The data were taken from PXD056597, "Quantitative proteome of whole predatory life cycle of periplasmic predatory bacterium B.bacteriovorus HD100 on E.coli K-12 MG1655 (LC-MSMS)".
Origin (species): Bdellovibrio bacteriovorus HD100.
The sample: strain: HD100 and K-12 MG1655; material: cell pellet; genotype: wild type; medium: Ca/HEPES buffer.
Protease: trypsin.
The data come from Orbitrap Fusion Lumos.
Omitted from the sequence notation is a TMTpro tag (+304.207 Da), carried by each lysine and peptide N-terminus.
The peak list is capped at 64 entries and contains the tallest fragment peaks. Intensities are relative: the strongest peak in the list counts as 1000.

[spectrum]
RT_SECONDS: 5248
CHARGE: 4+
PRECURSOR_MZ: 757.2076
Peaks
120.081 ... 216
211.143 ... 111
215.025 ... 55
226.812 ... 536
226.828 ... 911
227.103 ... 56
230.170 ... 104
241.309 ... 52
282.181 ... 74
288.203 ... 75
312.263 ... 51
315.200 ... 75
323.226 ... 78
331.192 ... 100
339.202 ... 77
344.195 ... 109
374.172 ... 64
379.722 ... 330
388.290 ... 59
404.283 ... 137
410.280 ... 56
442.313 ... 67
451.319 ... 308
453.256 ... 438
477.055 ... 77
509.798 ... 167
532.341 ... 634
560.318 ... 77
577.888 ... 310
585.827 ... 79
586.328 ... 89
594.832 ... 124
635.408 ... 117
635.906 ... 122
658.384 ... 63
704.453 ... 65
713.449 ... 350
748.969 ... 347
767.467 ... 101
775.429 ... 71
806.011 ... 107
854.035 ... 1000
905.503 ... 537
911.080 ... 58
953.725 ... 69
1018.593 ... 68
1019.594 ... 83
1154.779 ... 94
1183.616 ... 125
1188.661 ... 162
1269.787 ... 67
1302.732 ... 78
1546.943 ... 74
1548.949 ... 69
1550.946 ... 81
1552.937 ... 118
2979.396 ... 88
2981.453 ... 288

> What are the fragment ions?
y1 (451.319) | y2++ (442.313) | y5 (1154.779) | y5++ (577.888) | y6 (1269.787) | y6++ (635.408) | y8++ (713.449) | y9++ (748.969) | y11++ (854.035) | b1 (404.283) | b2 (532.341) | b5 (905.503) | b6 (1018.593) | y8-H2O++ (704.453) | b8-H2O (1188.661) | b9-NH3 (1302.732) | int LP (211.143) | int PE (227.103) | int PIA (282.181) | int PIAG (339.202) | int PEF (374.172) | F immonium (120.081) | y6++ isotope (635.906) | b6 isotope (1019.594)

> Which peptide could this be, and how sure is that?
{"VQPEFLTSLPIAGVDGTLKK": "99%"}

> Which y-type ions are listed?
y1, y2, y5, y6, y8, y9 and y11.

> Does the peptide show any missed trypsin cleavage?
The missed-cleavage count is 1, with no cut after K19.